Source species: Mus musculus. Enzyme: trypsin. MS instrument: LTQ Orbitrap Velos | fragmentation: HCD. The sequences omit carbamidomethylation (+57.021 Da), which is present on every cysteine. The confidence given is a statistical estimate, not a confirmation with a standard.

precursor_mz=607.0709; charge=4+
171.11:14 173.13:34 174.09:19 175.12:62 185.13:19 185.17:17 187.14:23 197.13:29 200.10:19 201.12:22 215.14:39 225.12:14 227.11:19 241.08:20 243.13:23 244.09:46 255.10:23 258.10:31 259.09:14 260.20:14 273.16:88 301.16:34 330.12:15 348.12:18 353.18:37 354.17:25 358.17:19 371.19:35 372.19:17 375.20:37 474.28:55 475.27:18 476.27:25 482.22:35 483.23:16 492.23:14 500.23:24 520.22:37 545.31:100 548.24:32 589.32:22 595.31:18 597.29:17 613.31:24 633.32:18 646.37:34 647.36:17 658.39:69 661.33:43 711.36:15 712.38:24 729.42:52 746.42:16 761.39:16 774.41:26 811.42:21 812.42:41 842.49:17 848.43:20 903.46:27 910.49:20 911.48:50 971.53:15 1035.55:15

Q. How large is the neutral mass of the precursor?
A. 2424.254 Da, from (m/z − 1.00728) × 4.

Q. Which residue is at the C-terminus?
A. The residue is arginine (R).

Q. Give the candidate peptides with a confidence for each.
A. ELQELVQAQAASGEELALAVAER
Confidence: firm

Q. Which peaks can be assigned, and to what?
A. 171.11 is internal-AV, 175.12 is y1, 185.13 is internal-LA, 200.10 is internal-QA, 215.14 is a2, 225.12 is b2-H2O, 241.08 is internal-EE-H2O, 243.13 is b2, 259.09 is internal-EE, 273.16 is y5^2+, 353.18 is b3-H2O, 354.17 is b3-NH3, 358.17 is y3-NH3, 371.19 is b3, 375.20 is y3, 474.28 is y4, 482.22 is b4-H2O, 500.23 is b4, 545.31 is y5, 595.31 is b5-H2O, 613.31 is b5, 658.39 is y6, 712.38 is b6, 729.42 is y7, 848.43 is y17-H2O^2+, 911.48 is b8

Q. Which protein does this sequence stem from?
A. Retinaldehyde-binding protein 1 (Rlbp1, Q9Z275), residues 65 to 87.

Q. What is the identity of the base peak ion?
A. Identity of m/z 545.31: y5 - the last 5 residues (AVAER), charge 1+.

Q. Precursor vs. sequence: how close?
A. That is an error of +2.0 ppm, since the calculated m/z is 607.0697.